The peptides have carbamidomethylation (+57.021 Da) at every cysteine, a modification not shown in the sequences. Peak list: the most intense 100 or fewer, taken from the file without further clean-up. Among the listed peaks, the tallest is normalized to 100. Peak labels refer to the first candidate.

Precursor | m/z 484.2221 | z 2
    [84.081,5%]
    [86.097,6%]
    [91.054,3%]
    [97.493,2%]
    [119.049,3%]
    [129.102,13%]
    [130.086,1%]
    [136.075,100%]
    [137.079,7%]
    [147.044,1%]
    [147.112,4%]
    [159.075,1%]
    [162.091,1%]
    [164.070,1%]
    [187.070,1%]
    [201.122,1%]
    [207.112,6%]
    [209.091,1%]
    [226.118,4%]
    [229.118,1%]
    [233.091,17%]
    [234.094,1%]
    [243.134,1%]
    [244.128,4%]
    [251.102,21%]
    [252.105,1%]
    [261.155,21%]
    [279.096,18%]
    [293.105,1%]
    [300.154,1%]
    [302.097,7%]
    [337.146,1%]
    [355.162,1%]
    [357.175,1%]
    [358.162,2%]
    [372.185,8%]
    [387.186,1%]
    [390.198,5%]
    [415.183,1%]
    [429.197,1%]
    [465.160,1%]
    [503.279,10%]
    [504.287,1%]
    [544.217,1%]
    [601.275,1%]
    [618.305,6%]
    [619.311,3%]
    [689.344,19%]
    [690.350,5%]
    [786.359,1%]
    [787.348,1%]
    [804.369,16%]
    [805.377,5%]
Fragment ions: 147.112 y(1) +K, 261.155 y(2) +N, 390.198 y(3) +E, 503.279 y(4) +L, 618.305 y(5) +D, 689.344 y(6) +A, 804.369 y(7) +D, 279.096 b(2) +YD, 465.160 b(4) +AD, 129.102 y(1)-H2O, 130.086 y(1)-NH3, 244.128 y(2)-NH3, 372.185 y(3)-H2O, 601.275 y(5)-NH3, 786.359 y(7)-H2O, 787.348 y(7)-NH3, 251.102 a(2), 159.075 int. DA-CO, 187.070 int. DA, 201.122 int. DL-CO, 229.118 int. DL, 243.134 int. LE, 300.154 int. ADL, 302.097 int. DAD, 357.175 int. LEN, 358.162 int. DLE, 415.183 int. DADL, 429.197 int. ADLE, 84.081 imm(K-NH3), 86.097 imm(L/I), 136.075 imm(Y), 137.079 imm(Y) isotope, 252.105 a(2) isotope, 504.287 y(4) isotope, 619.311 y(5) isotope, 690.350 y(6) isotope, 805.377 y(7) isotope
Sequences that fit:
#1 YDADLENK (0.99)
Calculated mass: 966.4294 Da
Error: +0.2 ppm
Explained intensity: 87%
Neutral mass: 966.430 Da
Stretches of unproven order: none

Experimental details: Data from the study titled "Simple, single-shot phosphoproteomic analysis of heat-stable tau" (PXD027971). Species listed for the study: Macaca mulatta and Rattus norvegicus. Sample details: material: dorsolateral prefrontal cortex; time: 15.5 years of age; age group: young; extract: heat-stable fraction, total lysate (unenriched). Protease used: trypsin. These spectra were measured on Q Exactive.